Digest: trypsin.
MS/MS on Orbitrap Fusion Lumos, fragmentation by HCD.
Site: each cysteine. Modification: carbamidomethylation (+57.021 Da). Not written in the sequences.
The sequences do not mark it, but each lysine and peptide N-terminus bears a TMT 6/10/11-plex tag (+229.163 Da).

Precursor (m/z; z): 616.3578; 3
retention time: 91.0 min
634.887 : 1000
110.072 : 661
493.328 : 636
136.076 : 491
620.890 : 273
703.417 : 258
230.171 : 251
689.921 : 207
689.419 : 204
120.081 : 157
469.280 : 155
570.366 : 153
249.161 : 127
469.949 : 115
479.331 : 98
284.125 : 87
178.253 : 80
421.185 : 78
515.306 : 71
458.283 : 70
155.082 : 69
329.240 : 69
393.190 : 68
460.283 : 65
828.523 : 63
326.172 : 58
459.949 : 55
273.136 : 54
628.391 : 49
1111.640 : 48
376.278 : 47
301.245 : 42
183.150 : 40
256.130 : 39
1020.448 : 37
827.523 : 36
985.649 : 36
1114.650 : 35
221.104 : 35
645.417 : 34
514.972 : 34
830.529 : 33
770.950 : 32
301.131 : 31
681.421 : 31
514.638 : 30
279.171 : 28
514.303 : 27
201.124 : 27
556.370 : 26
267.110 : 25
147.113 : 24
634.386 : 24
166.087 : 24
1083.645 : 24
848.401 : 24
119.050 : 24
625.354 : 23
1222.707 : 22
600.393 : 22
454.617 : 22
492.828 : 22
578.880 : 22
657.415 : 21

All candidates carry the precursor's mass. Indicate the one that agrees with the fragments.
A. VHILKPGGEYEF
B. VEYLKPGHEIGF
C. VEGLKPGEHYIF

VEGLKPGEHYIF (C). Tally of matched b and y ions: 2 for A, 3 for B and 11 for C.

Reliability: secure, 99%
Peaks accounted for: imm(H) 110.072 | imm(F) 120.081 | imm(Y) 136.076 | int(PG) 155.082 | y1 166.087 | intact tag 230.171 | int(EH) 267.110 | int(HY-CO) 273.136 | y2 279.171 | int(PGE) 284.125 | int(HY) 301.131 | a1 301.245 | b1 329.240 | int(PGEH) 421.185 | b2 458.283 | b5 2+ 493.328 | b3 515.306 | b7 2+ 570.366 | a4 600.393 | b4 628.391 | b8 2+ 634.887 | int(EGLK) 657.415 | b9 2+ 703.417 | b5 985.649